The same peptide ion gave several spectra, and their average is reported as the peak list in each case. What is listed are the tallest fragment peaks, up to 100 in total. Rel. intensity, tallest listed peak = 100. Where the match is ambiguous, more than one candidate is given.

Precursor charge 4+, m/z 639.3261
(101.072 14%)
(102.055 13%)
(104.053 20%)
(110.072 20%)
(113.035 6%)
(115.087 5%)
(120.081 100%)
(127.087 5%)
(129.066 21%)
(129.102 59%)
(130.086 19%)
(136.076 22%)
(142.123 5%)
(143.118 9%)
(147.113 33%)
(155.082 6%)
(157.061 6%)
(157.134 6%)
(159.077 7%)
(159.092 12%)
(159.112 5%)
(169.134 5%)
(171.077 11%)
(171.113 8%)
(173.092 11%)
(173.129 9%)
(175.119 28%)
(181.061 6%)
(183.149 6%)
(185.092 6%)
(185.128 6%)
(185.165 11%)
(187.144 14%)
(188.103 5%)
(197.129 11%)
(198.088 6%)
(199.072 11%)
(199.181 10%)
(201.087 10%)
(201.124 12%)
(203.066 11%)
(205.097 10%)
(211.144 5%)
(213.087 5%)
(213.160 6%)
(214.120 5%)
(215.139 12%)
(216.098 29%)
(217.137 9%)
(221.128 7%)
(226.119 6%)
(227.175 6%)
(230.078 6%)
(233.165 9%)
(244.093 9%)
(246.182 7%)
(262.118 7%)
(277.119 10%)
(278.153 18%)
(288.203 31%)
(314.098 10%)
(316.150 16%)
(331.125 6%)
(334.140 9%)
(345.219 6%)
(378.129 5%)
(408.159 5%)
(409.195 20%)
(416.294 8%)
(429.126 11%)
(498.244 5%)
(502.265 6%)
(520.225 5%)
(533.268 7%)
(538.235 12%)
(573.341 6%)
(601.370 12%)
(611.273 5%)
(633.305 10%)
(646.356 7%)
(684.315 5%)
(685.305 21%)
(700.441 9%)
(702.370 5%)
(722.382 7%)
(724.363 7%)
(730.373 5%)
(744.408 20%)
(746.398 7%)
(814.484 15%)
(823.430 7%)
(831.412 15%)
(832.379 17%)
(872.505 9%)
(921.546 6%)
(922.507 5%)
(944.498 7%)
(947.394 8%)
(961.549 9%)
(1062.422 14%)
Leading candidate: KNSTAMLTTFNEVNMKPIMDLR
Match probability: 90%
Lower-ranked matches: none
Modifications: none
Theoretical neutral mass: 2553.2753 Da
Source protein: Dihydrolipoyllysine-residue succinyltransferase component of 2-oxoglutarate dehydrogenase complex (sucB, P0AFG6)
Taxon: Escherichia coli
Identified fragments: y1 175.119, y2 288.203, y6 744.408, y7 872.505, y12++ 730.373, b5 502.265, b6 633.305, b2-NH3 226.119, immonium E 102.055, immonium M 104.053, immonium F 120.081

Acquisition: Origin (species): Escherichia coli. Fragmented using HCD.